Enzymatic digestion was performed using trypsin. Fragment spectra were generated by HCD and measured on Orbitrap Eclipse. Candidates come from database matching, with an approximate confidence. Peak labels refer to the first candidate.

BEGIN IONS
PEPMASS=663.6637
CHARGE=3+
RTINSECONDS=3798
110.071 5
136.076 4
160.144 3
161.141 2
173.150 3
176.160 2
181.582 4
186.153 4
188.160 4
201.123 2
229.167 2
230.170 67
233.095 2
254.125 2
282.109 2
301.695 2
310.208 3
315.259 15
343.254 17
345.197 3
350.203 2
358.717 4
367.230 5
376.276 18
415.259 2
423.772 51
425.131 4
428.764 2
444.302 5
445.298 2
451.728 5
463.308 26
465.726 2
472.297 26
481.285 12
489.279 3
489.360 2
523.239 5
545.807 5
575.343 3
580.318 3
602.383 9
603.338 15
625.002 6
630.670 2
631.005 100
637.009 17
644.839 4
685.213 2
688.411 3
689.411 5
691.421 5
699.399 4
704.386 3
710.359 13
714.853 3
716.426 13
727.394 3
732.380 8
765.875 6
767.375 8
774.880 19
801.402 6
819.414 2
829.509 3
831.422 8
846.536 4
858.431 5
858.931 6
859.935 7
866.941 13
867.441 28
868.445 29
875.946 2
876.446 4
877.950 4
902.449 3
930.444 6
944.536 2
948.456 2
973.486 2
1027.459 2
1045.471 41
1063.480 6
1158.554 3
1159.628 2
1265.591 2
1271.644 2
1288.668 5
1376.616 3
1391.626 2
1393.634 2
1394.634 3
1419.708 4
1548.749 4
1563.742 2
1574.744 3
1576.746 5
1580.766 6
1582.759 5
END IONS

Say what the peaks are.
376.276 is y1 +K[+229.1629] | 463.308 is y2 +S | 310.208 is y3++ +R | 367.230 is y4++ +N | 846.536 is y5 +L | 423.772 is y5++ | 481.285 is y6++ +D | 545.807 is y7++ +E | 343.254 is b1 +[+229.1629]-I | 472.297 is b2 +E | 603.338 is b3 +M | 732.380 is b4 +E | 445.298 is y2-H2O | 602.383 is y3-NH3 | 301.695 is y3-NH3++ | 716.426 is y4-NH3 | 358.717 is y4-NH3++ | 829.509 is y5-NH3 | 415.259 is y5-NH3++ | 944.536 is y6-NH3 | 1159.628 is y8-H3PO4 | 580.318 is y8-H3PO4++ | 1288.668 is y9-H3PO4 | 644.839 is y9-H3PO4++ | 1419.708 is y10-H3PO4 | 710.359 is y10-H3PO4++ | 1548.749 is y11-H3PO4 | 774.880 is y11-H3PO4++ | 801.402 is b5-H3PO4 | 930.444 is b6-H3PO4 | 1045.471 is b7-H3PO4 | 1158.554 is b8-H3PO4 | 714.853 is b10-H3PO4++ | 315.259 is a1 | 444.302 is a2 | 575.343 is a3 | 704.386 is a4 | 631.005 is precursor-H3PO4+++ | 230.170 is tag ion

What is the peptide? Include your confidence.
[+229.1629]-IEMES[+79.9663]EDLNRSK[+229.1629] (99%)

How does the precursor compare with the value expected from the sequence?
With a calculated m/z of 663.6637, the error comes to +0.1 ppm.

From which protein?
Chorein N-terminal domain-containing protein (PF3D7_0522400, C0H4F8), residues 5164 to 5175.